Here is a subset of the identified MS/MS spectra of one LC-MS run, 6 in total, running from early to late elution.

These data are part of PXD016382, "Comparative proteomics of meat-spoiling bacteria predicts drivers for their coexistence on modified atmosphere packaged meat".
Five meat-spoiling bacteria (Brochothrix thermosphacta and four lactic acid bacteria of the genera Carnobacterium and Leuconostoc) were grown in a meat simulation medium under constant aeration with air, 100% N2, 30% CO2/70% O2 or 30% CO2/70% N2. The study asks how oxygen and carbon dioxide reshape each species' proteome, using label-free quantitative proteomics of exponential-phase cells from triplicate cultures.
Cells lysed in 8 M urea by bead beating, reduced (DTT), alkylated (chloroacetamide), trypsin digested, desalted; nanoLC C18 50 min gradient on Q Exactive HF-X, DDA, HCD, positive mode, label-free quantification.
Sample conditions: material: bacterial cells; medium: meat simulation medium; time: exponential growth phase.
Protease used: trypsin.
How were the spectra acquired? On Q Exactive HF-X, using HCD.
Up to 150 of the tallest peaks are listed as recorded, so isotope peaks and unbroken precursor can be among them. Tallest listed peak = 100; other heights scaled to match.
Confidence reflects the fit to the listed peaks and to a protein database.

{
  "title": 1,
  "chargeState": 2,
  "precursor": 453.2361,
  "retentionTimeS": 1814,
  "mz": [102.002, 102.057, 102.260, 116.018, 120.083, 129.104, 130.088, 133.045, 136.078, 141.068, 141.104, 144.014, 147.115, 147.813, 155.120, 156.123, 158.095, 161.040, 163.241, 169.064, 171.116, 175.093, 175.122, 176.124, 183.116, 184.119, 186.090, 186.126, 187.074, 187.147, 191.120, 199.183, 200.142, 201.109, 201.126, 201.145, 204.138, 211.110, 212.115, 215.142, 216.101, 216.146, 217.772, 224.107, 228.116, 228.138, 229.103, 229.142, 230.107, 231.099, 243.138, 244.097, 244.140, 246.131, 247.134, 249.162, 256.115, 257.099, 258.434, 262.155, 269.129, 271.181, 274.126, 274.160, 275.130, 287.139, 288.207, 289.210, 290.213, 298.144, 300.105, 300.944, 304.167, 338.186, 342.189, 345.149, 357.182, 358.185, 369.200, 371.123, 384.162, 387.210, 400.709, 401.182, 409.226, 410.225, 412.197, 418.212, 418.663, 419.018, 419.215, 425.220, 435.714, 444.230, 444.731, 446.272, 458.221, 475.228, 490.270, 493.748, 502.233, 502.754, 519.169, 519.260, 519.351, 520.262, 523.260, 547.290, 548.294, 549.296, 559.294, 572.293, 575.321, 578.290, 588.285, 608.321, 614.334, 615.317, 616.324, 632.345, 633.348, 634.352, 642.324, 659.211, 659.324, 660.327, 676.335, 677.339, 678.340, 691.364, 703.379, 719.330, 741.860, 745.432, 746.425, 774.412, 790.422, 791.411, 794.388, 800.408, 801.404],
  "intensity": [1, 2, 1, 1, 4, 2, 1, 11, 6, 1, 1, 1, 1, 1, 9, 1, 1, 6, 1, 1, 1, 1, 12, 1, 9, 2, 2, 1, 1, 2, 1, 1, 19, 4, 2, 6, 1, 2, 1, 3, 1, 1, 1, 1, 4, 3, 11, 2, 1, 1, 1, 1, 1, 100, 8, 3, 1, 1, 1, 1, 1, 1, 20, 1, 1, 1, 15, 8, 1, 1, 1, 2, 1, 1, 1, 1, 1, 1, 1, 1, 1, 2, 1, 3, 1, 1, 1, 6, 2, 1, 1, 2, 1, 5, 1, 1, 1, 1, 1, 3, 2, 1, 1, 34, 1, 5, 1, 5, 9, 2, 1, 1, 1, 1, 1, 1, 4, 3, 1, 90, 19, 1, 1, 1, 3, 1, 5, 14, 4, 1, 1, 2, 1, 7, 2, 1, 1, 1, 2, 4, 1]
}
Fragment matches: 246.131 a2, 632.345 y5, 519.260 y4, 274.126 b2, 633.348 y5+i, 175.122 y1, 133.045 a1, 247.134 a2+i, 745.432 y6, 418.212 y3, 520.262 y4+i, 444.230 p-H2O²⁺, 614.334 y5-H2O, 615.317 y5-NH3, 401.182 y3-NH3, 215.142 int(IT), 502.233 y4-NH3, 387.210 b3, 102.057 imm. E, 187.147 int(IT-CO), 256.115 b2-H2O, 304.167 y2, 158.095 y1-NH3, 275.130 b2+i, 244.097 int(NE), 634.352 y5+2i, 287.139 y2-NH3, 176.124 y1+i, 216.101 int(TN), 216.146 int(IT)+i, 444.731 p-H2O²⁺+i, 419.215 y3+i, 369.200 b3-H2O, 616.324 y5-NH3+i
Best candidate: C(+57.02)IITNER
How sure: very strong
Modifications: carbamidomethylation on C1; Bond coverage: 6 of 6; Order not shown by the fragments: none

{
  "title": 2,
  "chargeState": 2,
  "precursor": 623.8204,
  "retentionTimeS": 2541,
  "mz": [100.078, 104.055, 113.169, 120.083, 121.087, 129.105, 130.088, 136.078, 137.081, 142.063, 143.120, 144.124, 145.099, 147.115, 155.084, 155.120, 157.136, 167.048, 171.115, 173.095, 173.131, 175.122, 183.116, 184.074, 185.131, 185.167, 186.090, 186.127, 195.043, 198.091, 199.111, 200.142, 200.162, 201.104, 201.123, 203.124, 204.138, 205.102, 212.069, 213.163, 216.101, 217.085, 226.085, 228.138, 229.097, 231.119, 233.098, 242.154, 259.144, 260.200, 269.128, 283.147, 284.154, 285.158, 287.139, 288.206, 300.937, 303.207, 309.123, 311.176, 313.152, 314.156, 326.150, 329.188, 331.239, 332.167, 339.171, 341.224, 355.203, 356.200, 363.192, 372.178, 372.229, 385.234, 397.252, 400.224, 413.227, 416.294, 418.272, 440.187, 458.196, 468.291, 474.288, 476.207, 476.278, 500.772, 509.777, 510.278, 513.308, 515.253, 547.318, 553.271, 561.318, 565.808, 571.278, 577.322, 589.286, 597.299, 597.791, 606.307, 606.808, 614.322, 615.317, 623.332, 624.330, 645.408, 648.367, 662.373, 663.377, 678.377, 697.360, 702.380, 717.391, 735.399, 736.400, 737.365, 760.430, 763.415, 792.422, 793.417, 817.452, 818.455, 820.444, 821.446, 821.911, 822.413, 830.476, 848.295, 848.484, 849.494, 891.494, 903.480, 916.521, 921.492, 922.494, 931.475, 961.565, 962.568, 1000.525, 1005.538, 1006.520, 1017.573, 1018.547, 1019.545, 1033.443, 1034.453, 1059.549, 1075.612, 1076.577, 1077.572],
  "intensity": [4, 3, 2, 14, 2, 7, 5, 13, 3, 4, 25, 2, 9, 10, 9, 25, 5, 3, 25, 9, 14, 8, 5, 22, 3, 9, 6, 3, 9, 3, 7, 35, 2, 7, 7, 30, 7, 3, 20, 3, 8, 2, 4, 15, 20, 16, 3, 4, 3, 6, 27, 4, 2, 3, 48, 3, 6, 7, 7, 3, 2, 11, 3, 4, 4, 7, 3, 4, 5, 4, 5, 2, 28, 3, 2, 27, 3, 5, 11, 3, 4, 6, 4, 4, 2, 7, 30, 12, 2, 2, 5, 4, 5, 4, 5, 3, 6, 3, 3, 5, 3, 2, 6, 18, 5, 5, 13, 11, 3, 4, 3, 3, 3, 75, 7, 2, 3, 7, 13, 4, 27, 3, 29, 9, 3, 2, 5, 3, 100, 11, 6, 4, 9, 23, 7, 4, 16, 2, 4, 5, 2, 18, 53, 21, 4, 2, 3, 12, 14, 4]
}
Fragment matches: 1018.547 y9, 509.777 y9²⁺, 820.444 y7, 921.492 y8, 1019.545 y9+i, 212.069 b2-NH3, 229.097 b2, 510.278 y9²⁺+i, 662.373 y5, 821.446 y7+i, 175.122 y1, 201.104 a2, 763.415 y6, 309.123 b3-NH3, 922.494 y8+i, 500.772 y9-H2O²⁺, 561.318 y4, 903.480 y8-H2O, 474.288 y3, 663.377 y5+i, 288.206 y2, 326.150 b3
Best candidate: NNPTGTTSWLR
How sure: very strong
Modifications: none; Bond coverage: 9 of 10; Order not shown by the fragments: none
Further peaks fit a co-eluting peptide: ATNIISTESALK (2+), giving 147.115 y1, 173.095 b2, 260.200 y2, 287.139 b3, 331.239 y3, 400.224 b4, 418.272 y4, 513.308 b5, 547.318 y5, 648.367 y6, 735.399 y7, 848.484 y8, 961.565 y9, 1075.612 y10

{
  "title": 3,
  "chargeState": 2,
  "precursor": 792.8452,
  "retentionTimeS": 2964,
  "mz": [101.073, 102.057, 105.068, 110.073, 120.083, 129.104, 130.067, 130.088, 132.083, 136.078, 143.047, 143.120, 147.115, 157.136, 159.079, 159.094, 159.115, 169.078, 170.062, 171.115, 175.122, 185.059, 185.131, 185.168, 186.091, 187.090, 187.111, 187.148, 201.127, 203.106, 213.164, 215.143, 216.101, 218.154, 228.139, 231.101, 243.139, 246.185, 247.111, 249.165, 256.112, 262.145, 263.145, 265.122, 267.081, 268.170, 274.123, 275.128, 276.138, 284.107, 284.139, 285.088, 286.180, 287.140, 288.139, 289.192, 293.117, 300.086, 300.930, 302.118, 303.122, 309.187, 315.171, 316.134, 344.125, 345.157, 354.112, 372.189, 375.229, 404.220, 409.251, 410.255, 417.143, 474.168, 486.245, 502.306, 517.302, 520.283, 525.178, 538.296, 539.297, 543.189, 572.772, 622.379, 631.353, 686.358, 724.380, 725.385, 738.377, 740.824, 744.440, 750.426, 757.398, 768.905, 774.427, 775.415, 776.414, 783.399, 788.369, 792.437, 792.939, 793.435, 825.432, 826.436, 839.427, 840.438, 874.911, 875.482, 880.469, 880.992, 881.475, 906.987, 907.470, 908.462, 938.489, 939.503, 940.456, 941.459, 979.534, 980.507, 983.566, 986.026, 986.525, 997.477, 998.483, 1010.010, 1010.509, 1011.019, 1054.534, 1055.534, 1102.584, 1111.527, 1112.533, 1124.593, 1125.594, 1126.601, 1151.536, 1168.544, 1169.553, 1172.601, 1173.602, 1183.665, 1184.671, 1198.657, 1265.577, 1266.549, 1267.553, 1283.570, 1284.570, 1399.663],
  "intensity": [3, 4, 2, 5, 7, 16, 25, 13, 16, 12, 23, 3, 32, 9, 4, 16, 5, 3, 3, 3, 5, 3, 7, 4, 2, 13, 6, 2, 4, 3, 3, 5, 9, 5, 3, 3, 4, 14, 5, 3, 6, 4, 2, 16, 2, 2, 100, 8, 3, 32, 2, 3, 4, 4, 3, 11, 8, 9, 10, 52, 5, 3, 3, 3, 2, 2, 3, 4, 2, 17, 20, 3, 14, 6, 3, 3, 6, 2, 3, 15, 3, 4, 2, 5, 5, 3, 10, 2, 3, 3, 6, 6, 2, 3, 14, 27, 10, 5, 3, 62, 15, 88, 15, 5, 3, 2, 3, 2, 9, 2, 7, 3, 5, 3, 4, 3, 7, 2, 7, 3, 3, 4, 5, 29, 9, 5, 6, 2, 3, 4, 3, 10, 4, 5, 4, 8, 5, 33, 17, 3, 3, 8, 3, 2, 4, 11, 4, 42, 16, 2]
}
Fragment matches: 274.123 a2, 302.118 b2, 1283.570 y11, 1168.544 y10, 284.107 b2-H2O, 147.115 y1, 997.477 y8, 409.251 y3, 1169.553 y10+i, 265.122 int(EY-CO), 1284.570 y11+i, 129.104 y1-H2O, 159.094 imm. W, 825.432 y6, 538.296 y4, 417.143 b3, 246.185 y2, 130.088 y1-NH3, 136.078 imm. Y, 1266.549 y11-NH3, 1111.527 y9, 724.380 y5, 998.483 y8+i, 293.117 int(EY), 275.128 a2+i, 940.456 y7, 474.168 b4, 303.122 b2+i, 826.436 y6+i, 1112.533 y9+i, 1267.553 y11-NH3+i, 102.057 imm. E, 539.297 y4+i, 316.134 int(WE), 410.255 y3+i, 288.139 int(TW), 725.385 y5+i, 520.283 y4-H2O, 344.125 int(DGNG), 263.145 int(YV), 941.459 y7+i
Best candidate: DWDGNGDTWEYVK
How sure: very strong
Modifications: none; Bond coverage: 11 of 12; Order not shown by the fragments: D1-W2

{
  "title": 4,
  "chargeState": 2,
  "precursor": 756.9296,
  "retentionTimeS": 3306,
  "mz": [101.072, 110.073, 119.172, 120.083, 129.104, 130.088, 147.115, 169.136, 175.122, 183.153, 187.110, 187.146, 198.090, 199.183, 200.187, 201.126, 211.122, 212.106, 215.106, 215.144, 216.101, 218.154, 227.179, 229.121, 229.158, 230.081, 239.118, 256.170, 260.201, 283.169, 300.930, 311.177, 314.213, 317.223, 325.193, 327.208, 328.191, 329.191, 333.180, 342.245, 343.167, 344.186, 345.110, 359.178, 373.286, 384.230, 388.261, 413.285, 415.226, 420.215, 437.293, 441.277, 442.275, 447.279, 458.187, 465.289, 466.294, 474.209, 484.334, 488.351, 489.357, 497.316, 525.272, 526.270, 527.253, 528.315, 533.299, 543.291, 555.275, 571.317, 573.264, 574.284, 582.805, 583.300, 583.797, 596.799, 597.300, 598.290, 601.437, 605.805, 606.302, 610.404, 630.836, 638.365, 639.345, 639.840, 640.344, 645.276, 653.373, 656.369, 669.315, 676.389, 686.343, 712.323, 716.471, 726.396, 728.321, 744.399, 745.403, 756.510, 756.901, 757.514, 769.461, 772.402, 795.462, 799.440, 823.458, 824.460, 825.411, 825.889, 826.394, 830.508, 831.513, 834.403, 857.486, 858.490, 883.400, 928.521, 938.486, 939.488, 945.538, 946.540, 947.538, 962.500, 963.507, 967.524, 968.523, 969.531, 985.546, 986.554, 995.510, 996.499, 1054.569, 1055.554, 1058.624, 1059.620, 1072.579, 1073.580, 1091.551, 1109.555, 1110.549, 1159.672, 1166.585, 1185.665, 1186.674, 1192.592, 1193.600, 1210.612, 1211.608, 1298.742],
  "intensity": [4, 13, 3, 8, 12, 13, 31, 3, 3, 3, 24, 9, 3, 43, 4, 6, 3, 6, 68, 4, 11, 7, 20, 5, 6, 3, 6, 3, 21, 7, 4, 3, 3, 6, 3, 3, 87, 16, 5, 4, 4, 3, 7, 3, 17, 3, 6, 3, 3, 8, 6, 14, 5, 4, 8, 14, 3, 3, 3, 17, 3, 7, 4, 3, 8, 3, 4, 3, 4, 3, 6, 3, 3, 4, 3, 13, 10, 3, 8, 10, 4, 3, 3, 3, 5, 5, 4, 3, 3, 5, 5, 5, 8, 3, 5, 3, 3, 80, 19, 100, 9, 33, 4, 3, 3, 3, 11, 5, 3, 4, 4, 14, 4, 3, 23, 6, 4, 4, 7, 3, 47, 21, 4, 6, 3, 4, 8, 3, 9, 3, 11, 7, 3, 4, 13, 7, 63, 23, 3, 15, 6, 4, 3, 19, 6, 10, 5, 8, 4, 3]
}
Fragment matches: 328.191 b3, 744.399 y7, 215.106 b2, 1072.579 y10, 199.183 int(LI-CO), 147.115 y1, 187.110 a2, 857.486 y8, 1073.580 y10+i, 227.179 int(LI), 1185.665 y11, 745.403 y7+i, 441.277 b4, 130.088 y1-NH3, 129.104 y1-H2O, 216.101 int(SQ), 985.546 y9, 527.253 int(PNLSD), 968.523 y9-NH3, 420.215 y4, 218.154 y2, 1186.674 y11+i, 201.126 y2-NH3, 212.106 int(PN), 858.490 y8+i, 442.275 int(LISQ), 333.180 y3, 639.345 b6-NH3, 656.369 b6, 640.344 b6-NH3+i, 533.299 y5, 101.072 imm. Q, 200.187 int(LI-CO)+i, 769.461 b7, 1055.554 y10-NH3, 325.193 int(LPN), 314.213 int(LIS), 198.090 int(SQ-H2O), 986.554 y9+i, 528.315 b5, 413.285 a4, 1298.742 y12, 598.290 int(PNLSDA), 638.365 b6-H2O, 969.531 y9-NH3+i, 1054.569 y10-H2O
Best candidate: DVLISQLPNLSDAK
How sure: very strong
Modifications: none; Bond coverage: 11 of 13; Order not shown by the fragments: D1-V2, P8-N9

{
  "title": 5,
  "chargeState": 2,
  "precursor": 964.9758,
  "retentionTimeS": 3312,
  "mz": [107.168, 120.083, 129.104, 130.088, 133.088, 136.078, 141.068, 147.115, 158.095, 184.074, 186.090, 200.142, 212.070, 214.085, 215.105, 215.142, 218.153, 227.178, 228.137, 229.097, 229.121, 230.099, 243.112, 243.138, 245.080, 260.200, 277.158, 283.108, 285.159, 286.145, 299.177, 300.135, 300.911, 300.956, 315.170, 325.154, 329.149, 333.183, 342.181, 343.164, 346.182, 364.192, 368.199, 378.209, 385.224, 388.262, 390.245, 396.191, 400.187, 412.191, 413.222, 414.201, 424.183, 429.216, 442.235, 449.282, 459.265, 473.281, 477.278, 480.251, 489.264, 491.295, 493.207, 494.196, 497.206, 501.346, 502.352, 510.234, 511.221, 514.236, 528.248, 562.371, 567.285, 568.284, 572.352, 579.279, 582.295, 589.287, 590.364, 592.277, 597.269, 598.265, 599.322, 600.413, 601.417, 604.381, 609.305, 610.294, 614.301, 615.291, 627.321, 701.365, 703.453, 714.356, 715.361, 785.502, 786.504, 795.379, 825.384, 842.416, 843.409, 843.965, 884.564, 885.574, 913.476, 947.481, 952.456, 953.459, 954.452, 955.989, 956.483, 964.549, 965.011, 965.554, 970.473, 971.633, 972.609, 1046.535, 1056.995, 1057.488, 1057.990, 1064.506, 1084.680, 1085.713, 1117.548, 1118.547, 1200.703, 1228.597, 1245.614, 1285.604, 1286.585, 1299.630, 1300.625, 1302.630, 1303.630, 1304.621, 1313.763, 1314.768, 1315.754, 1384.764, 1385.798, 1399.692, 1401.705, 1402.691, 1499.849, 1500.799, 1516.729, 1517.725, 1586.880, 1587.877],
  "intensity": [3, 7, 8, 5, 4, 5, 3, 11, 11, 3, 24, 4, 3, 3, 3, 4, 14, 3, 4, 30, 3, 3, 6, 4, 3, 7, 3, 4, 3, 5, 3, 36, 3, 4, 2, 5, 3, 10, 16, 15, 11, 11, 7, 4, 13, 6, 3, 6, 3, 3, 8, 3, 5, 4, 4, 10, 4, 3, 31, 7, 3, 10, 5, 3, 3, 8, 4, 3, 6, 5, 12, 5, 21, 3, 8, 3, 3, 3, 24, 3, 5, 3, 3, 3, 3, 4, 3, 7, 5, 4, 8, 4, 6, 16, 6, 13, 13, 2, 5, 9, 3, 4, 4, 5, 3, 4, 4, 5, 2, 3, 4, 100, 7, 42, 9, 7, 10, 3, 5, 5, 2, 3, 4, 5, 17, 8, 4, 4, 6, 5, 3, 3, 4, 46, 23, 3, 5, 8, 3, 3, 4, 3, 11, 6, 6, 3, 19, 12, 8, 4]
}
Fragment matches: 1302.630 y11, 300.135 b4, 186.090 b2, 1303.630 y11+i, 567.285 y5, 1516.729 y13, 1117.548 y9, 714.356 y6, 343.164 int(GGID), 218.153 y2, 385.224 a5, 528.248 b6, 1517.725 y13+i, 158.095 a2, 147.115 y1, 1401.705 y12, 333.183 y3, 842.416 y7, 970.473 y8, 129.104 y1-H2O, 413.222 b5, 627.321 b7, 1118.547 y9+i, 610.294 b7-NH3, 480.251 y4, 120.083 imm. F, 243.112 b3, 715.361 y6+i, 396.191 b5-NH3, 511.221 b6-NH3, 1245.614 y10, 130.088 y1-NH3, 614.301 y10-H2O²⁺, 1285.604 y11-NH3, 825.384 y7-NH3, 286.145 int(GID), 228.137 int(GGI), 200.142 y2-H2O, 283.108 b4-NH3, 510.234 b6-H2O, 400.187 int(DVGQ), 229.121 int(ID), 609.305 b7-H2O, 285.159 int(VGQ), 568.284 y5+i, 299.177 int(AGGI), 497.206 int(FSFD), 599.322 a7, 215.105 int(DV), 795.379 b9-NH3, 315.170 y3-H2O
Best candidate: NAGGIDVGQFQQFSFDAK
How sure: very strong
Modifications: none; Bond coverage: 16 of 17; Order not shown by the fragments: N1-A2
Further peaks fit a co-eluting peptide: NNLSNANDLSVGQVLQLK (2+), giving 229.097 b2, 260.200 y2, 342.181 b3, 388.262 y3, 429.216 b4, 501.346 y4, 600.413 y5, 785.502 y7, 884.564 y8, 1313.763 y12

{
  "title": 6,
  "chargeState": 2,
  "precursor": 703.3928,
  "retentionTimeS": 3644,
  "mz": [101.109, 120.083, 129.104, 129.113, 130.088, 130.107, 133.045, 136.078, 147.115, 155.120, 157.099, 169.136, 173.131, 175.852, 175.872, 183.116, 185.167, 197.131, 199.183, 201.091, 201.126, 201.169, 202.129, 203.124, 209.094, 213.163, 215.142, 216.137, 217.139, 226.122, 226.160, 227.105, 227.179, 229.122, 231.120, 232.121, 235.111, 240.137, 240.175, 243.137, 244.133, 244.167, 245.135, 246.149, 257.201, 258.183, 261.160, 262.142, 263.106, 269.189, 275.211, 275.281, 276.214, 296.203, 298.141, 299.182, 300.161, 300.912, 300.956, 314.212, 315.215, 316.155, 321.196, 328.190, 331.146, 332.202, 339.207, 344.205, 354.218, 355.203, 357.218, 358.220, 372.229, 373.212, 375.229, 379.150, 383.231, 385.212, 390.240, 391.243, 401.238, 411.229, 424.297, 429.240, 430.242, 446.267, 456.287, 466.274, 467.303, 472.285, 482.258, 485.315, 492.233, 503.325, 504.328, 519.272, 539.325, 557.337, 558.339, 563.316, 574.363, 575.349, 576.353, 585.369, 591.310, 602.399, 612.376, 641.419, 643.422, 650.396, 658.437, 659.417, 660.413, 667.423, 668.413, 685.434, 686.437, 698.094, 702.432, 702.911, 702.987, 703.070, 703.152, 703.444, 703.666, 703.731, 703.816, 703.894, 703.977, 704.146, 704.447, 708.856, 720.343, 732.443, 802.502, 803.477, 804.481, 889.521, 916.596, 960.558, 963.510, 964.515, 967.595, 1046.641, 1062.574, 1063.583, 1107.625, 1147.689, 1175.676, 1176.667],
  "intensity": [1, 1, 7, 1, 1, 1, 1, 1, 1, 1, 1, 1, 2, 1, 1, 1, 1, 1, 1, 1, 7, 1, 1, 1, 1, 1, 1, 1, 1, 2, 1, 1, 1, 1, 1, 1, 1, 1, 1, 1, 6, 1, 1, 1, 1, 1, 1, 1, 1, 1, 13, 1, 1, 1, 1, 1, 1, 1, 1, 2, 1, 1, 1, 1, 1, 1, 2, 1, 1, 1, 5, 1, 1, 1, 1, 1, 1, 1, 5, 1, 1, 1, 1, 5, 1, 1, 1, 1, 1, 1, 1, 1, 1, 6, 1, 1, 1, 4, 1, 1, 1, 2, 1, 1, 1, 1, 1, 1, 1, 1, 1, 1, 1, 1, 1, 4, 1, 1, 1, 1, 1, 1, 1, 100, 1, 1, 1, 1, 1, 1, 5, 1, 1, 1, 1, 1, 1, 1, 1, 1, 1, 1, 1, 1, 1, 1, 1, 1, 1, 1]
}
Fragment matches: 129.104 y1-H2O, 147.115 y1, 231.120 b2, 203.124 a2, 963.510 y8, 344.205 b3, 244.167 y2, 355.203 y3-H2O, 1062.574 y9, 373.212 y3, 803.477 y7, 130.088 y1-NH3, 964.515 y8+i, 120.083 imm. F, 732.443 y6, 472.285 y4, 101.109 imm. K, 804.481 y7+i, 1063.583 y9+i, 585.369 y5, 482.258 y8²⁺, 130.107 y1-H2O+i, 232.121 b2+i, 133.045 imm. C(cam), 226.160 y2-H2O
Best candidate: VMLVC(+57.02)AFLVEPK
How sure: strong
Modifications: carbamidomethylation on C5; Bond coverage: 10 of 11; Order not shown by the fragments: V1-M2